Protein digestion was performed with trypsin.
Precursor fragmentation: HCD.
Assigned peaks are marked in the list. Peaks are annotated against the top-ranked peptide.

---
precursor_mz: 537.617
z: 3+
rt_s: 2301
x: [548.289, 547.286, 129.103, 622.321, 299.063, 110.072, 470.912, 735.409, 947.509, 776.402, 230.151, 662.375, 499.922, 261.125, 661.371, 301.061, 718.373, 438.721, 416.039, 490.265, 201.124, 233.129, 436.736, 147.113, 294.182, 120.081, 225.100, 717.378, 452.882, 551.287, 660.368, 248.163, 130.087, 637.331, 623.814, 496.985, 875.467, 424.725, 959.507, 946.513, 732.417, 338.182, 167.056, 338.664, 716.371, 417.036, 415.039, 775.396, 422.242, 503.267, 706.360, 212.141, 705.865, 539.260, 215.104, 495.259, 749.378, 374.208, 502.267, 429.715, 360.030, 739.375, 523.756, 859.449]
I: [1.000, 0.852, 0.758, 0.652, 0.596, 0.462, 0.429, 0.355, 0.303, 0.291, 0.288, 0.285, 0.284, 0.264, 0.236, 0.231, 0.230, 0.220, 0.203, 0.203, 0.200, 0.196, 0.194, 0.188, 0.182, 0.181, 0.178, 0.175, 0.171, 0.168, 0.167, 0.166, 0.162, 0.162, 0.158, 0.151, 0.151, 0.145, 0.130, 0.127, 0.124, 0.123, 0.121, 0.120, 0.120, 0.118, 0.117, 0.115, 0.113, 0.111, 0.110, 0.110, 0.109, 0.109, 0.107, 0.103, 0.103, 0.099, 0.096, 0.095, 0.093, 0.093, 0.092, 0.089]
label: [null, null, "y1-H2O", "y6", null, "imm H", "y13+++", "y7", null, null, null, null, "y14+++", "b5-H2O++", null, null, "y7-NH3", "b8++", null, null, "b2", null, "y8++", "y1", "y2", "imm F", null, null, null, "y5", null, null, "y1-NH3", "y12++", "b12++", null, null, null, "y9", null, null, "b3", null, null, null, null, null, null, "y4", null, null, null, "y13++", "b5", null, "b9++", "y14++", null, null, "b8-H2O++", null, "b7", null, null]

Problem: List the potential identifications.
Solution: LSHNSISHIAEGAFK, confident